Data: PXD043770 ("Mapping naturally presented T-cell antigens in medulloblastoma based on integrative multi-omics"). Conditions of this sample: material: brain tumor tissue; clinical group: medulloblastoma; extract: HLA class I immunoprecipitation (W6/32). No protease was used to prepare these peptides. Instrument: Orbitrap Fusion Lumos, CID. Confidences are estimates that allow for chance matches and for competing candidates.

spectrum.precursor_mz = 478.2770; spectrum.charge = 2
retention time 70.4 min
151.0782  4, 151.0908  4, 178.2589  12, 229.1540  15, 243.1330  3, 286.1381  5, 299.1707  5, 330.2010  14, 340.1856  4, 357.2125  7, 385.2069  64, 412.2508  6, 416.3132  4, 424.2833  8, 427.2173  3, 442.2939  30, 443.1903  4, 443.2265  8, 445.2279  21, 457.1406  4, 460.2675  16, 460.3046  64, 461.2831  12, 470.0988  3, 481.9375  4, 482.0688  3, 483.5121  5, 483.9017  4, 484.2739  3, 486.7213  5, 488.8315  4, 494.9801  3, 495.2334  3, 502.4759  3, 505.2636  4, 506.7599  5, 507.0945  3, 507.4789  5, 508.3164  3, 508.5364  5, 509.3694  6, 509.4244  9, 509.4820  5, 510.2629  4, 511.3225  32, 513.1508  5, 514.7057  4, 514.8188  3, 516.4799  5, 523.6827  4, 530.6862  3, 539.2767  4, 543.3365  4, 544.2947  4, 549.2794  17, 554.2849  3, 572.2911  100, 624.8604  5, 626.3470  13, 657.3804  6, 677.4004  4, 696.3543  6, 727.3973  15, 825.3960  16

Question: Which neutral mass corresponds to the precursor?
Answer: The calculation (m/z − 1.00728) × 2 returns 954.539 Da.

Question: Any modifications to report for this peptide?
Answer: No, none.

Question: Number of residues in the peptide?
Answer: It contains 9 residues.

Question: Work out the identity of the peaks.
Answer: [(229.1540, "y2"), (299.1707, "b3"), (330.2010, "y3"), (412.2508, "b4"), (427.2173, "y4-H2O"), (445.2279, "y4"), (511.3225, "b5"), (544.2947, "y5"), (626.3470, "b6"), (657.3804, "y6"), (727.3973, "b7")]

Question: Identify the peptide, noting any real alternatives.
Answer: NAILVDTPL [99%]
Likely co-fragmented peptide: GVEVPDVEL (2+), giving b3 286.1381, b4 385.2069, y5 572.2911, b7 696.3543, b8 825.3960